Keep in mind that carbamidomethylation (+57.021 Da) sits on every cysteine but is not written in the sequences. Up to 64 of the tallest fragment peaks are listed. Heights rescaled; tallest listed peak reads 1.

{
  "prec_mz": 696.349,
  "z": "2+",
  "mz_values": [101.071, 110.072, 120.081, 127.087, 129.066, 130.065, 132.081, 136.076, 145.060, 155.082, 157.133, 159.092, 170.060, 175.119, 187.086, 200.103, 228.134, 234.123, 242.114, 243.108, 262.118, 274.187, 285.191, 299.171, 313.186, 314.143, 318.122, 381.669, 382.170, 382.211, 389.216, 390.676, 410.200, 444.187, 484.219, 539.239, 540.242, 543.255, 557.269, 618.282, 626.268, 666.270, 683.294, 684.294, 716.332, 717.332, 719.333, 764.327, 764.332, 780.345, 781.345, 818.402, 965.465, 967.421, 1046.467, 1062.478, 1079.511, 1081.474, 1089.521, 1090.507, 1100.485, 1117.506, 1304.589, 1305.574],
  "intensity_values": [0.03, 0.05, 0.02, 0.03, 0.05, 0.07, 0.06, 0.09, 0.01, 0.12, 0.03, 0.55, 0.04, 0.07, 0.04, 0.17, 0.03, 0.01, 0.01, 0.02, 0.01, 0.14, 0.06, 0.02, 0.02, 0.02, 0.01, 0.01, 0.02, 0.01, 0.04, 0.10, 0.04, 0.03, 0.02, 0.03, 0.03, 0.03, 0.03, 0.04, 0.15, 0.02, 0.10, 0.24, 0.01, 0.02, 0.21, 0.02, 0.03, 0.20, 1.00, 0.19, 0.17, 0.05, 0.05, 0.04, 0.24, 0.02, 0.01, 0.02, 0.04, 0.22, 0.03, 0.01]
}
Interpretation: GAAINFVTNDDVR
Posterior probability: 99%
Modifications: none | Molecular formula: C59H94N18O21 | Intensity explained: 29% | Protein match: RNA helicase (NEMVEDRAFT_v1g236625, A7RTJ5) | Species: Nematostella vectensis | Observed mass: 1390.683 Da | Order not shown by the fragments: G1-A2, N9-D10
Fragment matches: y9 1079.511; y6 719.333; y7 818.402; b3 200.103; y8 965.465; y2 274.187; y1 175.119; a4 285.191; b2 129.066; b5-17 410.200; y9-17 1062.478; y5 618.282; y3 389.216; b6-17 557.269; a2 101.071; imm F 120.081; int AIN 299.171; b4 313.186

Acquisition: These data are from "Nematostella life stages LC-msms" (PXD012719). Species of origin: Nematostella vectensis. Proteins were subjected to digestion with trypsin. The peptides were measured on Q Exactive. These are deconvoluted peaks, so an ion of higher charge, the precursor included, can appear at its 1+ m/z.